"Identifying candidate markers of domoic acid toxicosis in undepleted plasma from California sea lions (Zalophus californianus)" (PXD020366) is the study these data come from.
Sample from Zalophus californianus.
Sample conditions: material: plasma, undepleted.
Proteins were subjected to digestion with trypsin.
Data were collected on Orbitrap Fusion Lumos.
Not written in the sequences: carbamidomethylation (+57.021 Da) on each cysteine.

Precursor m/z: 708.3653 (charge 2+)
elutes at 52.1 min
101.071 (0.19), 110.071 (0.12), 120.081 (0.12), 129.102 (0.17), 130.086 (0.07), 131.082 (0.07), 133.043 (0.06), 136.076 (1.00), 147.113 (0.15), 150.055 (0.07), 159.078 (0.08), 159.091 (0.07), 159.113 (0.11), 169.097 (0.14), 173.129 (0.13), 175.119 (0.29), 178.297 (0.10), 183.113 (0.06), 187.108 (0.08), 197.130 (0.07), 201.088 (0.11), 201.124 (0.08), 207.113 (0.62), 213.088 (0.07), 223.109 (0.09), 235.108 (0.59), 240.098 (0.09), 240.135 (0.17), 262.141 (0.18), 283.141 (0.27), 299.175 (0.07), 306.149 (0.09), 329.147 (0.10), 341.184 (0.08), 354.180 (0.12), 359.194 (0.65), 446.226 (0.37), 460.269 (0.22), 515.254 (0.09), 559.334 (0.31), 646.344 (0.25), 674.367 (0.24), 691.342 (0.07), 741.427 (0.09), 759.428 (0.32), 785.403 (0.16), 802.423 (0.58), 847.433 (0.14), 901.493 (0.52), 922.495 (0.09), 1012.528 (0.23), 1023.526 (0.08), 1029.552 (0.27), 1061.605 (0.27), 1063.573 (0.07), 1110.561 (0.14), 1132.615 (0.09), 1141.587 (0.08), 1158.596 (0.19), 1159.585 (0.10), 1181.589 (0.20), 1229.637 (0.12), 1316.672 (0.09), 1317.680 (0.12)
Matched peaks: 101.07 [immonium Q]; 159.09 [immonium W]; 159.11 [a2]; 169.10 [b2-H2O]; 175.12 [y1]; 187.11 [b2]; 240.14 [b3-H2O]; 329.15 [AEQ internal]; 460.27 [y3]; 515.25 [b5]; 559.33 [y4]; 674.37 [y5]; 785.40 [y6-NH3]; 802.42 [y6]; 901.49 [y7]; 1012.53 [y8-NH3]; 1029.55 [y8]; 1158.60 [y9]; 1229.64 [y10]; 1316.67 [y11]; 1317.68 [y11 isotope]
Peptide candidates: {"VSAEQVQDVWVR": 0.99}
Molecular formula: C62H98N18O20
Theoretical neutral mass: 1414.7205 Da
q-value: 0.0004